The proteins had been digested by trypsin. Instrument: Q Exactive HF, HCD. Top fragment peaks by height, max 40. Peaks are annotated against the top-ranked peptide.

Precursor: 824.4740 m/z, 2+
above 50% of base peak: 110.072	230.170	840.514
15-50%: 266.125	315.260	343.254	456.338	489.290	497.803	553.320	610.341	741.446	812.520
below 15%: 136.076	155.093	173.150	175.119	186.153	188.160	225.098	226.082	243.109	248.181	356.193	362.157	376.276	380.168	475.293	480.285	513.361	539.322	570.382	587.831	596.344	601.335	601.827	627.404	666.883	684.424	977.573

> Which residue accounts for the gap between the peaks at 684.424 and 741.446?
Gap: 57.022 | Match: glycine (G) | Residue mass: 57.021

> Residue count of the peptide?
It has 15 residues.

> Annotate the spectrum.
b(1) 343.254
b(2) 456.338
b(3) 513.361
b(4) 570.382
b(5) 627.404
b(6) 684.424
b(7) 741.446
b(8) 840.514
b(9) 977.573
b(9)^2 489.290
b(10)^2 553.320
b(11)^2 610.341
b(12)^2 666.883
b(9)-18^2 480.285
b(11)-18^2 601.335
b(11)-17^2 601.827
a(1) 315.260
a(8) 812.520
internal QN 243.109
internal HQ 266.125
internal QNL 356.193
internal HQN 380.168
Imm-H 110.072
tag ion 230.170

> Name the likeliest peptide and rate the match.
(+229.16)-LLGGGGGVHQNLVTP (99%)

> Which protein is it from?
H(+)-exporting diphosphatase (EMIHUDRAFT_439740, R1DXH8), residues 890 to 904; it is shared, with other genes numbering 1.

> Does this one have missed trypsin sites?
No, none.

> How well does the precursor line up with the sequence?
Error in ppm: +1.7 (calculated m/z 824.4726).

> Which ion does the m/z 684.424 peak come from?
Assignment for m/z 684.424: b(6), i.e. the first 6 residues (LLGGGG), charge 1+.